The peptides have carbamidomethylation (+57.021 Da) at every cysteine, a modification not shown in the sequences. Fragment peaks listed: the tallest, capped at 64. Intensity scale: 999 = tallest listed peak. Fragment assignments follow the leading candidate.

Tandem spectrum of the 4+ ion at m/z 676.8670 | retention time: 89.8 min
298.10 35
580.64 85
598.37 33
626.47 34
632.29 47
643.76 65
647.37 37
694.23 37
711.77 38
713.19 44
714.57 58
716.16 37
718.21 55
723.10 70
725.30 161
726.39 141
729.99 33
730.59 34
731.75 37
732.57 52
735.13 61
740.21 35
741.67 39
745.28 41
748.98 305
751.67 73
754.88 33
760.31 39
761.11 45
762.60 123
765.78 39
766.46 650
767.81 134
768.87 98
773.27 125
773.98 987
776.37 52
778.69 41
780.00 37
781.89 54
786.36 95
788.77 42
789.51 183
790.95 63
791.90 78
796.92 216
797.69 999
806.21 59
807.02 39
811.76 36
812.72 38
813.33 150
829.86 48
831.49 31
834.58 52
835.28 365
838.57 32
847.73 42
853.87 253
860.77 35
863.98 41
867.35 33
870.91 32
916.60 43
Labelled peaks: y22(3+) at 835.28, b23(3+) at 853.87, b14-H2O(2+) at 748.98, b19(3+) or a7 at 725.30
Match: DSIAPLREFVGEEAVRQFKGTVKQ
Certainty: 0.90
Explained intensity: 15%; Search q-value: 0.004; Protein: Mannose-6-phosphate isomerase (pmi40, O43014); Protein positions: 151-174; Species: Schizosaccharomyces pombe; Precursor neutral mass: 2703.439 Da; Residues the ladder does not order: D1-S2, I3-K23

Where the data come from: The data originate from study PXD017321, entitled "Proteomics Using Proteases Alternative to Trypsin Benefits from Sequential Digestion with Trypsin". Sample organism: Schizosaccharomyces pombe OY26. The sample: strain: oy26; material: whole cell lysate; extract: in-gel digest with AspN. The digestion used Asp-N. Instrument: LTQ Orbitrap Elite (fragmentation by CID). Fragment tolerance: 0.5 m/z.